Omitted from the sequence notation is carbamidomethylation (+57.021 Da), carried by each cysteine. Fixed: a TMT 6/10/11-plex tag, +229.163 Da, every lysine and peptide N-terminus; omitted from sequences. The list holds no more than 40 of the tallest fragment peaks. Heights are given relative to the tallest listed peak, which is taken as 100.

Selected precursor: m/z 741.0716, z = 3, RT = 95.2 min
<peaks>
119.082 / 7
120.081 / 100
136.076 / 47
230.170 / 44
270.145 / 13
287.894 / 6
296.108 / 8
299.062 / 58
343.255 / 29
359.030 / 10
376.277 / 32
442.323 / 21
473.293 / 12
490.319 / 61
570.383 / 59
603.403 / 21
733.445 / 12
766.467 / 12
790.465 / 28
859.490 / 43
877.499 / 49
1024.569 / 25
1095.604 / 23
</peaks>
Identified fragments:
376.277 → y1
490.319 → y2
603.403 → y3
766.467 → y4
343.255 → b1
442.323 → b2
570.383 → b3
733.445 → b4
790.465 → b5
877.499 → b6
1024.569 → b7
1095.604 → b8
473.293 → y2-NH3
859.490 → b6-H2O
120.081 → Imm-F
136.076 → Imm-Y
230.170 → cleaved tag
Candidate: LVQYGSFAVTCYLNK
Estimated confidence: firm
Close rivals: none in contention
Molecular formula: C97[13C]8H163N21[15N]2O27S
Matched intensity: 86%
Cleavages seen: 12 of 14
Protein: Novel protein (si:ch211-240l19.8, Q5RI57)
Location: 110-124
Protein's organism: Danio rerio
Measured neutral mass: 2220.193 Da
Order not fixed by the main ion series: V9-C11

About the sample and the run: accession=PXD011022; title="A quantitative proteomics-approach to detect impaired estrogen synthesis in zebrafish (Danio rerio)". The biological material was derived from Danio rerio. Zebrafish were exposed for 21 days to the aromatase inhibitor fadrozole at 0, 0.1, 1 and 10 µg/L in a fish short-term reproduction assay to link aromatase inhibition with reproductive effects. Liver and gonad proteomes of each sex were quantified by TMT-6plex, with the dose groups and replicates pooled into one multiplexed run per tissue. The sample: material: testis; time: 21 days exposure. enzyme=trypsin. The instrument in this experiment was Q Exactive.